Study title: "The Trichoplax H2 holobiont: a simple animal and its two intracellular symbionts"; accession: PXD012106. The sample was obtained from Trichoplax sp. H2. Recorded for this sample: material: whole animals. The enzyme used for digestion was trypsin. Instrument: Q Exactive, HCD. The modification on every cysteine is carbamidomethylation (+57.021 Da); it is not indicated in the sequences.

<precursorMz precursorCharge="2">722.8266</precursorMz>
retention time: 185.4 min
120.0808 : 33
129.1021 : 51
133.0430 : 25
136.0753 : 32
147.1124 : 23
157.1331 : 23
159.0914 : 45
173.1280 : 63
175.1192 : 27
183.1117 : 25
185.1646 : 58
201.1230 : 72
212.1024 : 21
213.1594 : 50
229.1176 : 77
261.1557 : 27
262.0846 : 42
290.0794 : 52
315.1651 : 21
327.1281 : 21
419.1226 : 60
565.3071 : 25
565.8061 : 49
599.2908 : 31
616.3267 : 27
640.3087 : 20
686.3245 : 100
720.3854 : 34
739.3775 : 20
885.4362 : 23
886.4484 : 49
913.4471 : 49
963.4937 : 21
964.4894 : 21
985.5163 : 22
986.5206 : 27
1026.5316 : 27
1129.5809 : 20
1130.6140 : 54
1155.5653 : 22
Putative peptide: CEELNISGGFYR
Conf.: 99%
Lower-ranked matches: n/a
Monoisotopic mass: 1443.6453 Da
Matched intensity: 35%
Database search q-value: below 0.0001
Protein: Large ribosomal subunit protein uL13 (TRIADDRAFT_36021, B3RYA7)
Protein positions: 38-49
Marked peaks:
175.1192 y1
599.2908 y5
686.3245 y6
913.4471 y8
1026.5316 y9
1155.5653 y10
290.0794 b2
419.1226 b3
133.0430 a1
262.0846 a2
315.1651 int(NIS)
120.0808 F immonium
136.0753 Y immonium